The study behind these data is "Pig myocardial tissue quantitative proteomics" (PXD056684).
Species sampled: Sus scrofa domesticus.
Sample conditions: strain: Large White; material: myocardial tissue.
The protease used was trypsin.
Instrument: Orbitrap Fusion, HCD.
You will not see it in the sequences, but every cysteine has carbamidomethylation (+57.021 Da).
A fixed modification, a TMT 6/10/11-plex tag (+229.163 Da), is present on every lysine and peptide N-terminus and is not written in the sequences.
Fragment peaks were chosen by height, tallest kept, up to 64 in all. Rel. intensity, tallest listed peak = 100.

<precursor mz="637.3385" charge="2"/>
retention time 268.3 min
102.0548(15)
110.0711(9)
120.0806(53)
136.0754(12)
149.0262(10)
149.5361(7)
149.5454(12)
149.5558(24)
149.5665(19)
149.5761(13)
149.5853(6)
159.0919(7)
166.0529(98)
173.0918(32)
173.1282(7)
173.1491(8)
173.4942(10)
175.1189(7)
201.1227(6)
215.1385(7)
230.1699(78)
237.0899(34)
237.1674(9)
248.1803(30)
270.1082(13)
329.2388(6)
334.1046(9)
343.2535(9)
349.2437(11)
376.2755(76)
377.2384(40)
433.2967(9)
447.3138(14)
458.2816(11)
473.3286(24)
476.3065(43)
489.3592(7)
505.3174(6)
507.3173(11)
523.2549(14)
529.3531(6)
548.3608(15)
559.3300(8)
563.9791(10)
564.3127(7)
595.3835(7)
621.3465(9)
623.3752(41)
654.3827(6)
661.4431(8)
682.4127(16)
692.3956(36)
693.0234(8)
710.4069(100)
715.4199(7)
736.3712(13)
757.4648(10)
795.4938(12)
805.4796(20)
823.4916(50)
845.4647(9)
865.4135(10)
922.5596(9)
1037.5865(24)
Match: FVFSLVDAM[+15.9949], 99%
Modified residues: oxidation on M9; Calculated mass: 1272.6627 Da; Mass error: -0.2 ppm; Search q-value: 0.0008; Specificity: one end was not made by the enzyme; Residues whose order the peaks leave open: none
Marked peaks:
m/z 102.0548: y_1-CH4SO
m/z 120.0806: F immonium
m/z 166.0529: y_1
m/z 173.0918: y_2-CH4SO
m/z 173.1282: internal SL-CO
m/z 201.1227: internal SL
m/z 230.1699: cleaved tag
m/z 237.0899: y_2
m/z 334.1046: y_3-H2O
m/z 349.2437: a_1
m/z 377.2384: b_1
m/z 476.3065: b_2
m/z 595.3835: a_3
m/z 623.3752: b_3
m/z 682.4127: a_4
m/z 692.3956: b_4-H2O
m/z 710.4069: b_4
m/z 795.4938: a_5
m/z 805.4796: b_5-H2O
m/z 823.4916: b_5
m/z 922.5596: b_6
m/z 1037.5865: b_7